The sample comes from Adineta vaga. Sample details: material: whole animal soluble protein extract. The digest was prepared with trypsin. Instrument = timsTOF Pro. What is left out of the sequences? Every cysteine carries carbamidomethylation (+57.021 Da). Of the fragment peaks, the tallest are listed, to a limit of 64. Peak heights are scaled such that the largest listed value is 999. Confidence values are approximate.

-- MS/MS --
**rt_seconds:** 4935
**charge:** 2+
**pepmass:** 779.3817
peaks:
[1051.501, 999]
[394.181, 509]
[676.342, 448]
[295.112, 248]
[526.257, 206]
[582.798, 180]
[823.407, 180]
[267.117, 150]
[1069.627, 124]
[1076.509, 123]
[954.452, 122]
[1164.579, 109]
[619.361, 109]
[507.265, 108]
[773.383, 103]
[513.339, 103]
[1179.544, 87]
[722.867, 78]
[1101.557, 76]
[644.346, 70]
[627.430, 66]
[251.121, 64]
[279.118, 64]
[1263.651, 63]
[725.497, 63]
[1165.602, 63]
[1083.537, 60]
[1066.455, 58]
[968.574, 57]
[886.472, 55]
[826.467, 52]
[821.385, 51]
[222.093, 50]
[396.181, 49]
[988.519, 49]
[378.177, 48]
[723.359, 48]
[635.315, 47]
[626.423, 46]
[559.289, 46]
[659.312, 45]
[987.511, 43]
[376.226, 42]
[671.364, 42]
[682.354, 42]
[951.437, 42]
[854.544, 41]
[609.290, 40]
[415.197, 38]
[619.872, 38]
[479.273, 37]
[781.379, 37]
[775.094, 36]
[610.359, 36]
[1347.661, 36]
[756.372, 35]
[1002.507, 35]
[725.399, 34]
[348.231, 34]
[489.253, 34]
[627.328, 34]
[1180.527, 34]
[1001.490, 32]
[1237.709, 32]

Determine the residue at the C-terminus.
It is arginine (R).

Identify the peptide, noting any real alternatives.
{"MYVLPMFPYPSGR": 0.99}

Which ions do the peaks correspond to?
y9 = 1051.501 | b3 = 394.181 | y6 = 676.342 | b2 = 295.112 | y9++ = 526.257 | y10++ = 582.798 | y7 = 823.407 | a2 = 267.117 | y8 = 954.452 | y10 = 1164.579 | b4 = 507.265 | internal-MF-CO = 251.121 | internal-MF = 279.118 | y11 = 1263.651 | y6-NH3 = 659.312 | internal-YVL = 376.226 | a4 = 479.273 | b4-H2O = 489.253